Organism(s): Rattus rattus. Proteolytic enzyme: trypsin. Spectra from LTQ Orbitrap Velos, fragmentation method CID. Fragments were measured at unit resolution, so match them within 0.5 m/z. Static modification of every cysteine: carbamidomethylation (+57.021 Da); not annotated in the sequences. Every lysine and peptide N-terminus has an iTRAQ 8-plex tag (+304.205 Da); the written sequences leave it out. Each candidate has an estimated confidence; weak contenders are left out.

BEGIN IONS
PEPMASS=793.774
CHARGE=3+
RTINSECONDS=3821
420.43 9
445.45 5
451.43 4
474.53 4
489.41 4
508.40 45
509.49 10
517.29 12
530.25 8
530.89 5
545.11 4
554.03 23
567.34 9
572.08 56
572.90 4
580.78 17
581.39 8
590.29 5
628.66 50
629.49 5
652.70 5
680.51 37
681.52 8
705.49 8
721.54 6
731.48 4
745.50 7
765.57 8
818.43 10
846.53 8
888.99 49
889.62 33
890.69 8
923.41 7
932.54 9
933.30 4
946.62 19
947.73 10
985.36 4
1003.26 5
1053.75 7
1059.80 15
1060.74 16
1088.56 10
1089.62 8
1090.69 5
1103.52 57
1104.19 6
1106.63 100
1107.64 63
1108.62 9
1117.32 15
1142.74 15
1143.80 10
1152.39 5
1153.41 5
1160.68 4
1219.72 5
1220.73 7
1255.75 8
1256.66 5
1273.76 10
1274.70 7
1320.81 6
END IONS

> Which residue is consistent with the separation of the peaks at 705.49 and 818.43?
The difference is 112.94, which corresponds to leucine or isoleucine (L/I), residue mass 113.08.

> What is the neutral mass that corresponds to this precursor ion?
By the relation M = (m/z − 1.00728) × 3, M is 2378.300 Da.

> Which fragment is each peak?
517.29 = y4, 731.48 = y6, 846.53 = y7, 1106.63 = y9, 554.03 = y9 2+, 1219.72 = y10, 1320.81 = y11, 489.41 = b2, 705.49 = b4, 818.43 = b5, 889.62 = b6, 946.62 = b7, 1059.80 = b8, 1160.68 = b9, 580.78 = b9 2+, 1273.76 = b10, 1053.75 = b17 2+, 1103.52 = b18 2+, 1088.56 = y9-H2O, 1142.74 = b9-H2O, 572.08 = b9-H2O 2+, 628.66 = b10-H2O 2+, 890.69 = b6 M+1, 947.73 = b7 M+1, 1089.62 = y9-H2O M+1, 1107.64 = y9 M+1, 1143.80 = b9-H2O M+1, 1274.70 = b10 M+1

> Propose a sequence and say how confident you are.
#1 ALSEIAGITLPYDTLDQVR (99%)

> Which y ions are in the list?
y4, y6, y7, y9, y10 and y11.

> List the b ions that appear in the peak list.
b2, b4, b5, b6, b7, b8, b9, b10, b17 and b18.

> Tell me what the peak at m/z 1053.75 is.
The ion b17 2+ gives the peak at m/z 1053.75; it corresponds to the first 17 residues (ALSEIAGITLPYDTLDQ), charge 2+.